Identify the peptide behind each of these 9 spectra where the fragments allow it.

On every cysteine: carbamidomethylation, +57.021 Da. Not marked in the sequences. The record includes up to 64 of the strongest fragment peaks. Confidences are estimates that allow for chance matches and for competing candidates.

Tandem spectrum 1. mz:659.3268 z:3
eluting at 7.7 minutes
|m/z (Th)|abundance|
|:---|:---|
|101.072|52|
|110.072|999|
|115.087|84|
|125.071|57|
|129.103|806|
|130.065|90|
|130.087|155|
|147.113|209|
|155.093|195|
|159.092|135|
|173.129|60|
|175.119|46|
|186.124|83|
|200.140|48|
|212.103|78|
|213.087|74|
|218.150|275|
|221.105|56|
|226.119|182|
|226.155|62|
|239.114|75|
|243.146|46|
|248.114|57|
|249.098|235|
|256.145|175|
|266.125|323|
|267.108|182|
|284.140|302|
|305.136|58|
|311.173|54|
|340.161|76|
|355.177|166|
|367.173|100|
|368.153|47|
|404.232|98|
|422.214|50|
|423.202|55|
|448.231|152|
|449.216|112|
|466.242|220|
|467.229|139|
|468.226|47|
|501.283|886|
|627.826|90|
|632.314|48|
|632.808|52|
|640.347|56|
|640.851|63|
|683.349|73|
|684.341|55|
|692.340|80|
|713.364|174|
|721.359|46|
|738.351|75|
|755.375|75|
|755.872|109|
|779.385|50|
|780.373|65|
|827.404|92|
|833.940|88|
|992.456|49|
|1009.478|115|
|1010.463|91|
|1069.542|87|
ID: HQTVPQ[Deamidated]NTGGKNPDPWAK
Match probability: 0.85
Alternatives: HQTVPQN[Deamidated]TGGKNPDPWAK (prob. 0.15)
Elemental formula: C86H130N26O28 | Calculated mass: 1974.9548 Da | Bonds covered: 11 of 17 | Species: Homo sapiens
Assigned peaks, taking the likeliest candidate:
110.072,immonium H
501.283,y4
129.103,y1-H2O
266.125,b2
284.140,int(PW)
218.150,y2
249.098,b2-NH3
466.242,b4
147.113,y1
256.145,int(PW-CO)
713.364,y6
355.177,int(PWA)
130.087,y1-NH3
448.231,b4-H2O
159.092,immonium W
449.216,b4-NH3
755.872,y14^2+
367.173,b3
404.232,y3
827.404,y7
1069.542,y10
186.124,int(GK)
692.340,b6
212.103,int(NP)
738.351,b14^2+
213.087,int(PD)
248.114,b2-H2O
101.072,immonium Q
200.140,y2-H2O
632.314,b12^2+
243.146,int(KN)

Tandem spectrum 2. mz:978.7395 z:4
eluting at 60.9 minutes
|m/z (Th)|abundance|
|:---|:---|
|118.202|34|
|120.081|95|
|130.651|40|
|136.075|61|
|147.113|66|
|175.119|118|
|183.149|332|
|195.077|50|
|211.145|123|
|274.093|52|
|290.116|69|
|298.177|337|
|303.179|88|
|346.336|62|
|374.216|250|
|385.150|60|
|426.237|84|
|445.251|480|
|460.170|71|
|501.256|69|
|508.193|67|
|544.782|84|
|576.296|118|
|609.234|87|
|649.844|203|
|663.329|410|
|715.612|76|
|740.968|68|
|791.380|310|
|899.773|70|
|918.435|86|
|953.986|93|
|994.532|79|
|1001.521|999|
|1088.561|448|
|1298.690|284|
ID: QTIAHQQQQLTNLQMAAVTMGFGDPLSPLQSMAAQR via the M+1 peak
Match probability: 0.70
Alternatives: n/a
Assigned peaks:
1001.521,y9
445.251,y4
1088.561,y10
663.329,y6
298.177,int(PLS)
183.149,int(PL-CO)
791.380,y7
1298.690,y12
374.216,y3
649.844,y12^2+
211.145,int(PL)
175.119,y1
576.296,y5
120.081,immonium F
303.179,y2
918.435,b8-NH3
426.237,int(SPLQ)
544.782,y10^2+
290.116,int(TMG)
501.256,y9^2+

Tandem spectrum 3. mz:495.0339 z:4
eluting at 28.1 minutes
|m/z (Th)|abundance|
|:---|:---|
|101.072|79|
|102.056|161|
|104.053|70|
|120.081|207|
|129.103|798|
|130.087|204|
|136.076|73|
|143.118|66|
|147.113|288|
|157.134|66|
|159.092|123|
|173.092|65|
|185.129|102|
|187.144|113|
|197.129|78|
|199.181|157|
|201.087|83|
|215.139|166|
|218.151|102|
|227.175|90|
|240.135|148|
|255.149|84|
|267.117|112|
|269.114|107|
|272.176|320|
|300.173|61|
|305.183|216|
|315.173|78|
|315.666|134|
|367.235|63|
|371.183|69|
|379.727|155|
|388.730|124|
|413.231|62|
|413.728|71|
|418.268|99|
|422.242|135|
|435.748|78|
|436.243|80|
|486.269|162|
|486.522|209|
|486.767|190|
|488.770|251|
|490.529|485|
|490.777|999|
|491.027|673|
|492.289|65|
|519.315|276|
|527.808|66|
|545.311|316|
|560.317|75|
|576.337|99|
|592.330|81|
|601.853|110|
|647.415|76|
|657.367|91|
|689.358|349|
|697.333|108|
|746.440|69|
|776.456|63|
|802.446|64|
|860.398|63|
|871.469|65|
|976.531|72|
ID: QKKFDQLLAEEKTISAK
Match probability: 0.99
Alternatives: n/a
Elemental formula: C88H149N23O28 | Calculated mass: 1976.0942 Da | Bonds covered: 10 of 16 | Species: Homo sapiens
Assigned peaks:
490.777,precursor-NH3^4+
129.103,y1-H2O
491.027,precursor-NH3^4+ isotope
490.529,precursor-H2O^4+
545.311,y10^2+
147.113,y1
519.315,y5
488.770,y9^2+
305.183,y3
120.081,immonium F
130.087,y1-NH3
215.139,int(TI)
102.056,immonium E
199.181,int(LL-CO)
379.727,y7-H2O^2+
240.135,b2-NH3
315.666,b5-NH3^2+
388.730,y7^2+
187.144,int(TI-CO)
601.853,y11^2+
218.151,y2
185.129,int(LA)
418.268,y4
657.367,y12-NH3^2+
227.175,int(LL)
201.087,int(AE)
592.330,b10-H2O^2+
436.243,b7-NH3^2+
101.072,a1
315.173,b5-H2O^2+
435.748,b7-H2O^2+
197.129,int(TI-H2O)
647.415,y6
976.531,y9
157.134,int(LA-CO)
527.808,b9-H2O^2+
173.092,int(AE-CO)
492.289,b8-H2O^2+
871.469,b7-NH3
776.456,y7

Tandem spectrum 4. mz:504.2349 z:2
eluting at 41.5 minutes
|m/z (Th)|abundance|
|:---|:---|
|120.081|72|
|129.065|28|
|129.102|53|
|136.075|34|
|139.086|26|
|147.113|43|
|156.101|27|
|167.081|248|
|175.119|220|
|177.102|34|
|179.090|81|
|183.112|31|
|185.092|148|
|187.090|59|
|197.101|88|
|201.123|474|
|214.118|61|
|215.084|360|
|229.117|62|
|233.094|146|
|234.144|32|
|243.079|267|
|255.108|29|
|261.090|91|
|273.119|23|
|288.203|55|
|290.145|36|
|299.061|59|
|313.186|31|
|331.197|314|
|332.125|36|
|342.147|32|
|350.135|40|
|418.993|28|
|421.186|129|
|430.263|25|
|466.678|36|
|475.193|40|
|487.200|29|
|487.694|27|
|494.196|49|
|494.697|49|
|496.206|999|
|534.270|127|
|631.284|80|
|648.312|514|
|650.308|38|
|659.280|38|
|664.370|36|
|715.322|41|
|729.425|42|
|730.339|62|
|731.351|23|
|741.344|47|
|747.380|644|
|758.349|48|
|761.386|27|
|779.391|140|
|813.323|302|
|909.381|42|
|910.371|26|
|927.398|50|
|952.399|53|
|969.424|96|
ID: [Acetyl]-SMVNLMDR
Match probability: 0.99
Alternatives: n/a
Elemental formula: C40H70N12O14S2 | Calculated mass: 1006.4576 Da | Bonds covered: 6 of 7 | Species: Homo sapiens
Assigned peaks:
747.380,y6
648.312,y5
243.079,b2-H2O
175.119,y1
233.094,a2
421.186,y3
534.270,y4
261.090,b2
631.284,y5-NH3
290.145,y2
342.147,b3-H2O
273.119,y2-NH3

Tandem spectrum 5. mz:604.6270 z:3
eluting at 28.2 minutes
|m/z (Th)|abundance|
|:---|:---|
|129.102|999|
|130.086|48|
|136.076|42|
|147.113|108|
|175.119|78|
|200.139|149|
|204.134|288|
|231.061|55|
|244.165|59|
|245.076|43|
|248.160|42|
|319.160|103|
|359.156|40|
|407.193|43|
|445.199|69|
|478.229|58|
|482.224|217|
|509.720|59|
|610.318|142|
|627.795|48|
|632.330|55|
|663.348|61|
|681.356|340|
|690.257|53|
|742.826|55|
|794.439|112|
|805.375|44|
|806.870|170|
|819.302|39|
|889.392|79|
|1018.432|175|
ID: AKKDDTDDEIAKYDGK
Match probability: 0.99
Alternatives: n/a
Elemental formula: C76H122N20O31 | Calculated mass: 1810.8585 Da | Bonds covered: 11 of 15 | Species: Homo sapiens
Assigned peaks:
129.102,y1-H2O
681.356,y6
204.134,y2
482.224,y4
1018.432,b9
806.870,y14^2+
200.139,b2
610.318,y5
794.439,y7
147.113,y1
319.160,y3
889.392,b8
445.199,b8^2+
663.348,y6-H2O
509.720,b9^2+
478.229,int(AKYD)
231.061,int(DD)
742.826,y13^2+
130.086,y1-NH3
627.795,y11^2+
245.076,int(DE)
407.193,int(KYD)
136.076,immonium Y
359.156,int(KDD)

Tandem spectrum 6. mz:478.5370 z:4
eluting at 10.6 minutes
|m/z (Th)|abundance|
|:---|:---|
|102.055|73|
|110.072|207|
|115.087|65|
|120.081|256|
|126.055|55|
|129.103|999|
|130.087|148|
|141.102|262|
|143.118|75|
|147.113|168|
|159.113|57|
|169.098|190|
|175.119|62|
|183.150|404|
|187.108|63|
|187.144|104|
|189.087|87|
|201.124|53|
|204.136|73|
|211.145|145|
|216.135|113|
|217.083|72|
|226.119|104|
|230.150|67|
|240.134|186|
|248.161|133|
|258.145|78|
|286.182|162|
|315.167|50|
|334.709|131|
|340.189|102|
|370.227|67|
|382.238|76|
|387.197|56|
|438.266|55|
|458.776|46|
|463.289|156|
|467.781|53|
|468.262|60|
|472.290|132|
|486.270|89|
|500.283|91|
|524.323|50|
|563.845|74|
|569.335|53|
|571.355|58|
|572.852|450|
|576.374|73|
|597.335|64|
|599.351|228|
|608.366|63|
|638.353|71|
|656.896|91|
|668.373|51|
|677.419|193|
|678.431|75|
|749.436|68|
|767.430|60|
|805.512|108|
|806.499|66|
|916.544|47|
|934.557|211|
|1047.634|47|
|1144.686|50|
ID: VSNKGLPAPIEKTISKTK
Match probability: 0.99
Alternatives: n/a
Elemental formula: C85H151N23O26 | Calculated mass: 1910.1201 Da | Bonds covered: 13 of 17 | Species: Homo sapiens
Assigned peaks:
129.103,y1-H2O
572.852,y10^2+
183.150,int(LP-CO)
599.351,b6
934.557,y8
677.419,y6
169.098,b2-H2O
240.134,int(EK-H2O)
147.113,y1
463.289,y4
130.087,y1-NH3
211.145,int(LP)
248.161,y2
216.135,int(SK)
805.512,y7
340.189,b7-NH3^2+
656.896,y12^2+
486.270,b5
258.145,int(EK)
382.238,y10^3+
563.845,y10-H2O^2+
576.374,y5
102.055,immonium E
749.436,b8-H2O
230.150,y2-H2O
187.108,b2
608.366,y11^2+
468.262,b5-H2O
767.430,b8
571.355,a6
159.113,a2
387.197,int(SNKG)
438.266,y12^3+
467.781,y8^2+
201.124,int(IS)
524.323,y9^2+
1144.686,y10
916.544,y8-H2O
1047.634,y9
458.776,y8-H2O^2+

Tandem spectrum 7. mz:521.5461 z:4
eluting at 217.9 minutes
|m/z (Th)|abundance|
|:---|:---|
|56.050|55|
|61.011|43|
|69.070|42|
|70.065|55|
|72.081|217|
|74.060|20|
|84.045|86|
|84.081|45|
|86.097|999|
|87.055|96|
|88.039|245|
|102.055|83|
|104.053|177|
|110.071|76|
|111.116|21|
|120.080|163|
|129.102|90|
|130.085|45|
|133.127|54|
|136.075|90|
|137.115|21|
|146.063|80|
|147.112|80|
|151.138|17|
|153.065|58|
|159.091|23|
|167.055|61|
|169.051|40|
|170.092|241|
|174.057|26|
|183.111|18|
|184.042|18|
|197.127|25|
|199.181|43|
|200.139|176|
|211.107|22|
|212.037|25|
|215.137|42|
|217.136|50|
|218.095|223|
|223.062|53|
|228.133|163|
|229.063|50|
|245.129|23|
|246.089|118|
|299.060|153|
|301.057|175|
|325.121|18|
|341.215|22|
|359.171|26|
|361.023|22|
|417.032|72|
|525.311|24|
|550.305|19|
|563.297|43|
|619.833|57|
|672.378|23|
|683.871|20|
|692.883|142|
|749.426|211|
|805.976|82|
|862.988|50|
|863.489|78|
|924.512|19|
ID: NMINIISRLQEVFGHAIK
Match probability: 0.90
Alternatives: n/a
Elemental formula: C93H155N27O25S | Calculated mass: 2082.1408 Da | Bonds covered: 7 of 17 | Species: Homo sapiens
Assigned peaks:
86.097,immonium L/I
218.095,a2
72.081,immonium V
749.426,y13^2+
104.053,immonium M
200.139,int(IN-CO)
228.133,int(IN)
120.080,immonium F
692.883,y12^2+
246.089,b2
87.055,a1
129.102,y1-H2O
84.045,immonium E-H2O
102.055,immonium E
147.112,y1
863.489,y15^2+ isotope
110.071,immonium H
862.988,y15^2+
217.136,int(MI-CO)
229.063,b2-NH3
130.085,y1-NH3
84.081,immonium K-NH3
359.171,b3
525.311,y5
672.378,y6
245.129,int(MI)
341.215,int(INI)
74.060,y1^2+

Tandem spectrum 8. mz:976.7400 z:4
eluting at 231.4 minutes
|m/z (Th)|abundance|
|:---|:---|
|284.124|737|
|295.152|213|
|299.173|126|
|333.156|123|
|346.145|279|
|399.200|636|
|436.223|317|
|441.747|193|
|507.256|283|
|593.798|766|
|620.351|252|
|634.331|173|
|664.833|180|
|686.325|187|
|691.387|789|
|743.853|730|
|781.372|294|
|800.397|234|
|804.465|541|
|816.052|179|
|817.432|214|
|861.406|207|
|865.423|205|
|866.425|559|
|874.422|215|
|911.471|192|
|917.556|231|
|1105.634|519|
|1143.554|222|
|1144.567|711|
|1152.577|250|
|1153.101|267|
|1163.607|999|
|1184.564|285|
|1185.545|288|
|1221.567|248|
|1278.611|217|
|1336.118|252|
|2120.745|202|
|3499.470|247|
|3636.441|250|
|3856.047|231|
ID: YGVKPHDIFEANDLFENTN[Deamidated]HTQVQSTLLALASMAK
Match probability: 0.30
Alternatives: YGVKPHDIFEANDLFEN[Deamidated]TNHTQVQSTLLALASMAK (prob. 0.30); YGVKPHDIFEANDLFENTNHTQ[Deamidated]VQSTLLALASMAK (prob. 0.20); YGVKPHDIFEANDLFENTNHTQVQSTLLALASMAK via the M+1 peak (prob. 0.05)
Species: Homo sapiens
Assigned peaks, taking the likeliest candidate:
691.387,y7
593.798,b10^2+
743.853,b13^2+
1144.567,y21-NH3^2+
399.200,b7^2+
804.465,y8
1105.634,y11
436.223,y4
507.256,y5
1153.101,y21^2+
620.351,y6
1336.118,b23^2+
800.397,b14^2+
917.556,y9
865.423,b15-NH3^2+
686.325,b12^2+

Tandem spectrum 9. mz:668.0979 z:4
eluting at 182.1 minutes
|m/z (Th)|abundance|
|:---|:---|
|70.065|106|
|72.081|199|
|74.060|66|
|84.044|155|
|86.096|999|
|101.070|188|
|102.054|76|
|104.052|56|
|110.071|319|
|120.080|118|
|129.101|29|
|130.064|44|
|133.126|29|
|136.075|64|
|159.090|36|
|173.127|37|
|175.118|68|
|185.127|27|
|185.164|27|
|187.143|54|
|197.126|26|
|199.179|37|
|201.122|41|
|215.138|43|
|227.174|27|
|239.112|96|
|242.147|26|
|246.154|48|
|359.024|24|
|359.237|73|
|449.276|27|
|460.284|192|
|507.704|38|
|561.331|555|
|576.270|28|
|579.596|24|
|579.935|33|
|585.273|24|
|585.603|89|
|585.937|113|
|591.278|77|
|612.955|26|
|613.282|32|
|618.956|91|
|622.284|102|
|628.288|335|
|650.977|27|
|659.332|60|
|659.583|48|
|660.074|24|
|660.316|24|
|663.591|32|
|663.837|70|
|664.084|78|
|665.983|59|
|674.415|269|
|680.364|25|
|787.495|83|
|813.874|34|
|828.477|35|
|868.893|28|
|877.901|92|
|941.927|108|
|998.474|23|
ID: HTNYTMEHIRVGWEQLLTTIAR
Match probability: 0.90
Alternatives: n/a
Elemental formula: C118H185N35O34S | Calculated mass: 2668.3544 Da | Bonds covered: 10 of 21
Assigned peaks:
86.096,immonium L/I
561.331,y5
628.288,b15^3+
110.071,immonium H
674.415,y6
72.081,immonium V
460.284,y4
101.070,immonium Q
84.044,immonium E-H2O
585.937,b14^3+ isotope
941.927,b15^2+
239.112,b2
877.901,b14^2+
585.603,b14^3+
787.495,y7
664.084,precursor-NH3^4+ isotope
102.054,immonium E
359.237,y3
663.837,precursor-NH3^4+
175.118,y1
74.060,immonium T
136.075,immonium Y
665.983,b16^3+
104.052,immonium M
187.143,int(LT-CO)
246.154,y2
215.138,int(LT)
507.704,b8^2+
199.179,int(LL-CO)
159.090,immonium W
828.477,y14^2+
663.591,precursor-H2O^4+
868.893,b14-H2O^2+
227.174,int(LL)
449.276,y8-H2O^2+
185.127,int(IA)
197.126,int(LT-H2O)
242.147,int(QL)
998.474,b16^2+

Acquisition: Organism of origin: Homo sapiens. Digestion protease: trypsin. Fragmentation | HCD.